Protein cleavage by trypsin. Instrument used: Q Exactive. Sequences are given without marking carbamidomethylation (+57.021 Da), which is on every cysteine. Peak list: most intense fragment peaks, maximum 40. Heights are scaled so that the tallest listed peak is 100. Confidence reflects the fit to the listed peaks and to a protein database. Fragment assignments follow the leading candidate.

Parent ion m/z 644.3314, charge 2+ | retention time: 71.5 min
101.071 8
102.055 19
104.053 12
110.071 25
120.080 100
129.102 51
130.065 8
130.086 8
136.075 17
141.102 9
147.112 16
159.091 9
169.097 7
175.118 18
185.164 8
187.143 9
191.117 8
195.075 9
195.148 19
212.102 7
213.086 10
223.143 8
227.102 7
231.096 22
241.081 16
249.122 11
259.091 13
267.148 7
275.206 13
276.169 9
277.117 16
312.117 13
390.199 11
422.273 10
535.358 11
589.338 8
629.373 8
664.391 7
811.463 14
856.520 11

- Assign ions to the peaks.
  {"147.112": "y1", "275.206": "y2", "422.273": "y3", "535.358": "y4", "664.391": "y5", "811.463": "y6", "259.091": "b2", "129.102": "y1-18", "130.086": "y1-17", "241.081": "b2-18", "312.117": "b3-18", "102.055": "a1", "231.096": "a2", "249.122": "int FE-28", "276.169": "int FK", "277.117": "int FE", "390.199": "int FEL", "120.080": "Imm-F"}

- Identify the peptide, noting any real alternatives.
  EEAFFELFKK - near certain

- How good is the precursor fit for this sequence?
  Taking 644.3346 as the calculated m/z, the error equals -5.0 ppm.

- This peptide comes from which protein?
  Phosphate transport regulator (NITMOv2_0712, A0A0K2G864), residues 8 to 17.

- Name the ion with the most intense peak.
  That peak, m/z 120.080, is Imm-F: the immonium ion of phenylalanine.